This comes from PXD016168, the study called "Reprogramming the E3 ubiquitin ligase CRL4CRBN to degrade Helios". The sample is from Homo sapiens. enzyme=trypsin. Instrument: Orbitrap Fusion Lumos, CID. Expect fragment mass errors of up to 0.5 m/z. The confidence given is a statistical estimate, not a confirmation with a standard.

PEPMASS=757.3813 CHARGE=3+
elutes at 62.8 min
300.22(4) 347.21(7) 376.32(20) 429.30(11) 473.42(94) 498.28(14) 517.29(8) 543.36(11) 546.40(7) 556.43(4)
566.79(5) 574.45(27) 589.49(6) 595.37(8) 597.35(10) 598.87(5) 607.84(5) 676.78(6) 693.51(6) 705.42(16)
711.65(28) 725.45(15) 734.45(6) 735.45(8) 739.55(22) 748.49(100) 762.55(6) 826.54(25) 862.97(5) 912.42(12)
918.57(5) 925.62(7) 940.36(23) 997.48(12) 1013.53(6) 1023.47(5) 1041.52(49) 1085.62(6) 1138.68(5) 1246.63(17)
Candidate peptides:
1) [+229.1629]-DGSYHEDVGYGVSEGLK[+229.1629] | 90%
PTMs: a TMT 6/10/11-plex tag on the N-terminus and a TMT 6/10/11-plex tag on K17 | Calculated monoisotopic mass: 2269.1268 Da | Intensity explained: 13% | Backbone bonds with an ion: 7 of 16 | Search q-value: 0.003 | Species: Homo sapiens | Neutral mass: 2269.122 Da | Order not shown by the fragments: D1-D7, Y10-G11, S13-E14, G15-L16
Peak labels:
376.32  y1
705.42  b11 2+
595.37  b9 2+
517.29  b7 2+
546.40  y3
762.55  y5
862.97  b14 2+
566.79  b8 2+
1138.68  y9